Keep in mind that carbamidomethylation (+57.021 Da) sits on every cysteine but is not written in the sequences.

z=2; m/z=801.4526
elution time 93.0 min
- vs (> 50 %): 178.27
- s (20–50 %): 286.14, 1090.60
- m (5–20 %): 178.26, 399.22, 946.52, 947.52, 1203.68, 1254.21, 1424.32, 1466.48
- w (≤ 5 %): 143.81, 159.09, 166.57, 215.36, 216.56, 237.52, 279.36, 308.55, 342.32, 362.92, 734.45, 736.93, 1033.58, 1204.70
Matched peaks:
1033.58	y10
1090.60	y11 +G
1203.68	y12 +I
736.93	y15 2+ +VGI
286.14	b3 +[Acetyl]-SVG
399.22	b4 +I
Plausible peptides:
1. [Acetyl]-SVGIIGAGQLAYALAR: probable
Chemical formula: C72H120N20O21; Calculated mass: 1600.8937 Da; Precursor error: -1.9 ppm; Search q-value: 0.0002; From protein: Pyrroline-5-carboxylate reductase (PYCR2, A0A096MRV9); Precursor neutral mass: 1600.891 Da

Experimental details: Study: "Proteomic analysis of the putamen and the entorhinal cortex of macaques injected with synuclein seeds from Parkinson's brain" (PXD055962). Sample conditions: organism: Papio (baboon). Digestion enzyme: trypsin. The instrument was Orbitrap Fusion Lumos, and the fragmentation method was HCD.